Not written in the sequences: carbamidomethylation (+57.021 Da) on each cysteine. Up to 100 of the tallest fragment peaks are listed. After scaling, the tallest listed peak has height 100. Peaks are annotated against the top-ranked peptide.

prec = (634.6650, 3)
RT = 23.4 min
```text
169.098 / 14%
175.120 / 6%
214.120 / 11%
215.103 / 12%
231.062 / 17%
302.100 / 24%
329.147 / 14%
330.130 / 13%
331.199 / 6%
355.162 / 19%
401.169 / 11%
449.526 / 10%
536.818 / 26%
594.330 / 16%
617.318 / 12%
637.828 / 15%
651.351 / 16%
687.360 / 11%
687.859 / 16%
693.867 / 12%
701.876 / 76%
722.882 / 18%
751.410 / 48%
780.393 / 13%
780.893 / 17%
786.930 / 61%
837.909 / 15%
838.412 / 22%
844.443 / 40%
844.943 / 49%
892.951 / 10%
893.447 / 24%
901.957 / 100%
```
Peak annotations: {"b2": 215.103, "internal N(deam)D": 231.062, "internal N(deam)DA": 302.100, "b3": 330.130, "y3": 331.199, "b4": 401.169, "y9++": 536.818, "y10++": 594.330, "y11++": 651.351, "y12++": 701.876, "y13++": 751.410, "y14++": 786.930, "y15++": 844.443, "y15++ isotope": 844.943, "y16-H2O++": 892.951, "y16-NH3++": 893.447, "y16++": 901.957}
What it could be: {"VN(deam)DAVTNDRVQTTRPSK": 0.98}
Mods: deamidation on N2; Formula: C77H132N26O30; Calculated mass: 1900.9603 Da; Backbone bonds with an ion: 9 of 16; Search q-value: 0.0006; Observed mass: 1900.973 Da; Residues the ladder does not order: R9-R14, P15-K17

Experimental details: This one is from Equus caballus. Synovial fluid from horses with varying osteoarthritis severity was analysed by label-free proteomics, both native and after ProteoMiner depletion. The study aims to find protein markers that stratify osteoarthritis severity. The sample: material: synovial fluid; extract: ProteoMiner depleted. Enzyme: trypsin. Instrument of acquisition: Q Exactive.